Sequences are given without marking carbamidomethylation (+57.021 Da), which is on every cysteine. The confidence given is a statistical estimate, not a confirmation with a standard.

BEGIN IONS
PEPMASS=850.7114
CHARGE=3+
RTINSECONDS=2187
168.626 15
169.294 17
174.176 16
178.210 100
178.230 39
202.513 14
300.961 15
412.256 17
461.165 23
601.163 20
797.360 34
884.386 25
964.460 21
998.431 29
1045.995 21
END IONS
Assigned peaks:
y(8) 797.360
y(9) +S 884.386
y(10) +N 998.431
b(5) 461.165
Plausible peptides:
1. SSGNDPK[GG]YSTTTAQNSSSSSSQSK [60%]

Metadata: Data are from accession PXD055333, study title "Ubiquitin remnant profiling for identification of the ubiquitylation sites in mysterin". The sample originates from Homo sapiens. Experimental condition: strain: HEK293T; material: cells; genotype: mysterin RZ finger mutant (H4509A) overexpression; extract: K-ε-GG ubiquitin remnant peptide enrichment. The proteins underwent trypsin digestion. Measured on Orbitrap Fusion Lumos (HCD).